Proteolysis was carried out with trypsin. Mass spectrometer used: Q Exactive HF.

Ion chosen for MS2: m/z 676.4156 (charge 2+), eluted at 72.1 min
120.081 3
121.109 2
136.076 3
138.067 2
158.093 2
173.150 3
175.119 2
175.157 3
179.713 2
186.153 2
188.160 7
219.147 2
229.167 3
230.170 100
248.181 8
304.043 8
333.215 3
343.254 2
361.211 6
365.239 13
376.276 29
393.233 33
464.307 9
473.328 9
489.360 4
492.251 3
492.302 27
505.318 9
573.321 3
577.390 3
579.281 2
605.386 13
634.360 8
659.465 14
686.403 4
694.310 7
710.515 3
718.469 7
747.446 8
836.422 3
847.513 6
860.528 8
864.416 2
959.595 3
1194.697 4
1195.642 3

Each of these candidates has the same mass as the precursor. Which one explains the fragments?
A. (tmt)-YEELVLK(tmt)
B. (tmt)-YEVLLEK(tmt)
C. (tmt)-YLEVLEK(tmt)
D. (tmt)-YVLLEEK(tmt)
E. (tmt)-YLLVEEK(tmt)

D, (tmt)-YVLLEEK(tmt). Matching b and y ions: 4 for A, 5 for B, 5 for C, 11 for D and 7 for E.

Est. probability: 99%
Identified fragments:
y1	376.276
y2	505.318
y3	634.360
y4	747.446
y5	860.528
y6	959.595
b1	393.233
b2	492.302
b3	605.386
b4	718.469
b5	847.513
a1	365.239
a2	464.307
a3	577.390
imm(Y)	136.076
tag ion	230.170